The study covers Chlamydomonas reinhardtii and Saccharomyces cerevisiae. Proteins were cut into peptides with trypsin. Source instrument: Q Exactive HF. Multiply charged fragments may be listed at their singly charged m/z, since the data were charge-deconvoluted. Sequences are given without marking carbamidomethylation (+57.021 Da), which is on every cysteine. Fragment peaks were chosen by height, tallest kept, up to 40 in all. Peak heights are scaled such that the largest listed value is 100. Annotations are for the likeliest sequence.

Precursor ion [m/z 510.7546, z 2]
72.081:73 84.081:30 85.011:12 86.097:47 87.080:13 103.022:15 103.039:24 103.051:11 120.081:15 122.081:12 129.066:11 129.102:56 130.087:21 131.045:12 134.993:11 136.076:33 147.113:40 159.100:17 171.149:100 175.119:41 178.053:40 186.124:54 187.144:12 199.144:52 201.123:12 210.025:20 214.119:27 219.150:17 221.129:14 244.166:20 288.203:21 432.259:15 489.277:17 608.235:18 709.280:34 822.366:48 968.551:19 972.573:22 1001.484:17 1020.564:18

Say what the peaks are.
72.081 is imm(V), 84.081 is imm(K-NH3), 86.097 is imm(L/I), 129.102 is y1-H2O, 130.087 is y1-NH3, 147.113 is y1, 171.149 is a2, 186.124 is y2-H2O, 199.144 is b2, 608.235 is y5, 709.280 is y6, 822.366 is y7

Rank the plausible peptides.
VVITCDEGK
Confidence: 0.99
Other contenders: nothing close